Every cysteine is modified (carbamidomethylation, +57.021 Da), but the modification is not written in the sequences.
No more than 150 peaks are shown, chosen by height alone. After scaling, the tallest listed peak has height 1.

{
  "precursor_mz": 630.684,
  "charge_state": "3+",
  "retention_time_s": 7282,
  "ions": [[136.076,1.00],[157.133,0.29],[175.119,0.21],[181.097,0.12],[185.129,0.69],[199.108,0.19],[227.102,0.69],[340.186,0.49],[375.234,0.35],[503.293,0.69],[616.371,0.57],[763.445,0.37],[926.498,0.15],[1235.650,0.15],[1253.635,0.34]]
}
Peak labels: 136.076 imm. Y, 157.133 a2+, 175.119 y1+, 181.097 internal PT-H2O, 185.129 b2+, 199.108 internal PT, 227.102 internal PE, 340.186 internal LPE, 375.234 y3+, 503.293 y4+, 616.371 y5+, 763.445 y6+, 926.498 y7+, 1235.650 y10-H2O+, 1253.635 y10+
First choice: LALPELPTEYFIQSLR (99%)
Modified residues: none
Elemental formula: C89H140N20O25
Explained intensity: 100%
Backbone bonds with an ion: 8 of 15
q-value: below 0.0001

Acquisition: Species of origin: Microbacterium sp. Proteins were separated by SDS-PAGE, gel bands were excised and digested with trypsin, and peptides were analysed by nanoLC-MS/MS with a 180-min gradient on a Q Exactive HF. Sample conditions: strain: HG3. Proteolytic enzyme: trypsin. Mass spectrometer: Q Exactive HF.